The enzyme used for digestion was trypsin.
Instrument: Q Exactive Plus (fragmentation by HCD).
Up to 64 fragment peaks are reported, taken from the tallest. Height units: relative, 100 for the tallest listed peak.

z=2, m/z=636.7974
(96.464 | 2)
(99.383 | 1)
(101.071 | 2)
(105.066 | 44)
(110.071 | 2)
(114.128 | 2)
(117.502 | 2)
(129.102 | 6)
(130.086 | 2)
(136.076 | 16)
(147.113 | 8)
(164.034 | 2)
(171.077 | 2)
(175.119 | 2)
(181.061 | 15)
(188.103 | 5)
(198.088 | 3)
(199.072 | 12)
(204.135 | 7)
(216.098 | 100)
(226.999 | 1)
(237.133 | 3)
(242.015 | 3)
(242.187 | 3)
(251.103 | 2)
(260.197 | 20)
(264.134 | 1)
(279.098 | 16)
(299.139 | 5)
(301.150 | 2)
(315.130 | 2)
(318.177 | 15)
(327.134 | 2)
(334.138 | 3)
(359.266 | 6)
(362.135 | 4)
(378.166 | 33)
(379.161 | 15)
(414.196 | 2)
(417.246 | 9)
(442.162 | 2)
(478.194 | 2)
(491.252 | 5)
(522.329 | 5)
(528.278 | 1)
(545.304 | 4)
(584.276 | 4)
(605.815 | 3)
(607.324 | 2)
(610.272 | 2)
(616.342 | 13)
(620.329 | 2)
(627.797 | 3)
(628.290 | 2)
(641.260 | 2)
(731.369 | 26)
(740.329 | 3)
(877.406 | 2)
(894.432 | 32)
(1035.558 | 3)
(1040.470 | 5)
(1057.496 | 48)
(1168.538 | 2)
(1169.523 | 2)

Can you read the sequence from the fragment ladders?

The precursor has m/z 636.7974 and charge 2+, which gives a neutral mass of 1271.580 Da.

y ladder, read from the C-terminal end, beginning with water plus a proton (19.018):
y1 147.113: +128.095 = K
y2 204.135: +57.022 = G
y3 318.177: +114.042 = N
y4 417.246: +99.069 = V
y5 545.304: +128.058 = Q
y6 616.342: +71.038 = A
y7 731.369: +115.027 = D
y8 894.432: +163.063 = Y
y9 1057.496: +163.064 = Y
What is left from the last y ion to MH+: 215.09 = a gap that may be N + T, or Q + S (this step gives no order)

b ladder, starting at 1.007 for a proton, read from the N-terminus:
b2 216.098: +215.091 = a gap that may be N + T, or Q + S (this step gives no order)
b3 379.161: +163.063 = Y

Partial sequence: [215.091 Da]YYDAQVNGK.

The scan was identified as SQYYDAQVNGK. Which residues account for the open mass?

Gap 215.091 -> SQ (215.091)
Its calculated mass is 1271.578 Da, and the precursor gives 1271.580.

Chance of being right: 99%
Peak assignments:
101.071: imm(Q)
129.102: y1-18
130.086: y1-17
136.076: imm(Y)
147.113: y1
188.103: a2
198.088: b2-18
199.072: b2-17
204.135: y2
216.098: b2
251.103: internal-YD-28
279.098: internal-YD
299.139: internal-YY-28
301.150: y3-17
315.130: internal-DAQ
318.177: y3
327.134: internal-YY
362.135: b3-17
379.161: b3
414.196: internal-DAQV
417.246: y4
442.162: internal-YYD
478.194: internal-YDAQ
528.278: y5-17
545.304: y5
584.276: y10-18^2
616.342: y6
627.797: prec-18^2
628.290: prec-17^2
731.369: y7
877.406: y8-17
894.432: y8
1040.470: y9-17
1057.496: y9
1168.538: y10-17